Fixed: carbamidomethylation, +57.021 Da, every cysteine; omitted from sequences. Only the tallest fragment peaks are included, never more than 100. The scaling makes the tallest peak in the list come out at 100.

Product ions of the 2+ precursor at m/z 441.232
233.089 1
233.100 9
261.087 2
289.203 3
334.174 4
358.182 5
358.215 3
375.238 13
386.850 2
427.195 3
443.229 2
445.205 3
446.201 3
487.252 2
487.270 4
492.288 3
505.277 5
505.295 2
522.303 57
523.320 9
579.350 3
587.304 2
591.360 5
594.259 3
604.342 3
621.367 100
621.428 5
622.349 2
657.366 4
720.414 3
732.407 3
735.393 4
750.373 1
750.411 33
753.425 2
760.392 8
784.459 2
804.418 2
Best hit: MEVFSIR, very high
PTMs: none | Formula: C39H64N10O11S | Calculated mass: 880.4477 Da | Explained intensity: 71% | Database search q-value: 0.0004 | Source protein: Bifunctional uridylyltransferase/uridylyl-removing enzyme (glnD, B8GWX0) | Protein's organism: Caulobacter vibrioides | Neutral mass: 880.449 Da
Fragment ions:
- 621.367: y5+
- 522.303: y4+
- 750.411: y6+
- 375.238: y3+
- 505.277: y4-NH3+
- 334.174: VFS internal
- 732.407: y6-H2O+
- 358.215: y3-NH3+
- 594.259: b5+
- 604.342: y5-NH3+
- 261.087: b2+

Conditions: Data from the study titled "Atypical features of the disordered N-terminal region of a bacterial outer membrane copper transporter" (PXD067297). The sample comes from Caulobacter vibrioides NA1000. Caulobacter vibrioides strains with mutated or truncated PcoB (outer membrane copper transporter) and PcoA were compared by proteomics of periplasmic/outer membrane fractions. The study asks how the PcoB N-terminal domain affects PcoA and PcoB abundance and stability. Sample conditions: strain: NA1000; medium: PYE. The digest was prepared with trypsin. Instrument used: timsTOF Pro.